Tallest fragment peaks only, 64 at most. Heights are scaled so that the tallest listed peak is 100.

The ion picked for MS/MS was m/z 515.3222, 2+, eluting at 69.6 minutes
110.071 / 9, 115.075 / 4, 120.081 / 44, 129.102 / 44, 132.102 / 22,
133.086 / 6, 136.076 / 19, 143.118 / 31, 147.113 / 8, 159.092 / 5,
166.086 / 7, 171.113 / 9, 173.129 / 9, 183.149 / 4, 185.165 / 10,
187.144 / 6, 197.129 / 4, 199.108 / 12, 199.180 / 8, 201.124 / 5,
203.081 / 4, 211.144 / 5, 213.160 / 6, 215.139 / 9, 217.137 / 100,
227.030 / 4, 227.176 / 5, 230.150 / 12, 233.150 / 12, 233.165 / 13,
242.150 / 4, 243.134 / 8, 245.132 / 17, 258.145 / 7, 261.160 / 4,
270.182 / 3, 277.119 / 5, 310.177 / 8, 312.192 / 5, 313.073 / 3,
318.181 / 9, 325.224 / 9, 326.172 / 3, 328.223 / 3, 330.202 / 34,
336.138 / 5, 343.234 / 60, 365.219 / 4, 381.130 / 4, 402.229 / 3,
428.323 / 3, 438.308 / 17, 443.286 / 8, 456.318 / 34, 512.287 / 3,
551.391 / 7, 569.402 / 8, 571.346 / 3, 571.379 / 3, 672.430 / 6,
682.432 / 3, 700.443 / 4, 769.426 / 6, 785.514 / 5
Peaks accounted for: y1 +I 132.102, y2 +T 233.150, y3 +P 330.202, y4 +L 443.286, y5 +K 571.379, y6 +T 672.430, y7 +L 785.514, b2 +ML 245.132, b6 700.443, y2-H2O 215.139, y3-H2O 312.192, b6-H2O 682.432, a2 217.137, int. LTK-H2O 325.224, int. LLT 328.223, int. LTK 343.234, int. LLTK 456.318
Putative IDs:
* MLLTKLPTI | 99%
Mods: none; Elemental formula: C48H88N10O12S; Matched intensity: 45%; Bond coverage: 7 of 8; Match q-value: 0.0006; Organism: Homo sapiens; Observed mass: 1028.630 Da; Order not shown by the fragments: M1-L2

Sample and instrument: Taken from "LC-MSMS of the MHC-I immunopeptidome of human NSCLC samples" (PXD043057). The origin of the sample is Homo sapiens. Experimental condition: material: lung tumor tissue; clinical group: non-small cell lung carcinoma; extract: MHC class I immunoprecipitation (W6/32), eluted peptides. The peptides were analyzed without enzymatic digestion. Instrument for these spectra: orbitrap.